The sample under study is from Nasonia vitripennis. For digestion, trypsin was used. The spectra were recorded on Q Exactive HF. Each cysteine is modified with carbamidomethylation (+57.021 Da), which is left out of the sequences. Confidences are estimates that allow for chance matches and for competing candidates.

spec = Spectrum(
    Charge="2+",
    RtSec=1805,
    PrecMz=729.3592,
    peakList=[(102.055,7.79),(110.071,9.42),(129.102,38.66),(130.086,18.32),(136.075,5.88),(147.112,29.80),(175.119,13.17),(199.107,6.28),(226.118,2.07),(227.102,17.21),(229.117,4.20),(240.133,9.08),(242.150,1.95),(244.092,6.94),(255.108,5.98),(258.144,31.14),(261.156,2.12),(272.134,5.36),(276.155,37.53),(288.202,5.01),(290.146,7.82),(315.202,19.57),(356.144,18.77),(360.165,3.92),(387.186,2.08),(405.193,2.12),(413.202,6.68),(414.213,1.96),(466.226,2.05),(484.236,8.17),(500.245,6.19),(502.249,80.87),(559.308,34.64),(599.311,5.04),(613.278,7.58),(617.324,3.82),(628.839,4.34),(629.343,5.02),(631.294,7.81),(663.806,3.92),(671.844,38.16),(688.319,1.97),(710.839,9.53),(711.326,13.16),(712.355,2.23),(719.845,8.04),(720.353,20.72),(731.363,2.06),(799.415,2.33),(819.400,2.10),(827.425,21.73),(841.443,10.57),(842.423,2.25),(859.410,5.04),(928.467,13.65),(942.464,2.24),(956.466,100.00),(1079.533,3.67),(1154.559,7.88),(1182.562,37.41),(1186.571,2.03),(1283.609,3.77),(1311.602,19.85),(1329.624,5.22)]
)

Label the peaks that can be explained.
{"147.112": "y1", "276.155": "y2", "405.193": "y3", "502.249": "y4", "631.294": "y5", "859.410": "y7", "1186.571": "y10", "671.844": "y11++", "272.134": "b2", "500.245": "b4", "599.311": "b5", "827.425": "b7", "414.213": "b7++", "956.466": "b8", "1182.562": "b10", "1311.602": "b11", "129.102": "y1-H2O", "130.086": "y1-NH3", "258.144": "y2-H2O", "387.186": "y3-H2O", "484.236": "y4-H2O", "613.278": "y5-H2O", "712.355": "y6-H2O", "255.108": "b2-NH3", "711.326": "b6-NH3", "928.467": "a8", "1154.559": "a10", "1283.609": "a11", "720.353": "p-H2O++", "199.107": "EP-CO internal", "227.102": "EP internal", "229.117": "VE internal", "356.144": "EPE internal", "102.055": "Imm-E"}

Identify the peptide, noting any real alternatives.
DRVEVEVEPEEK, probability 0.99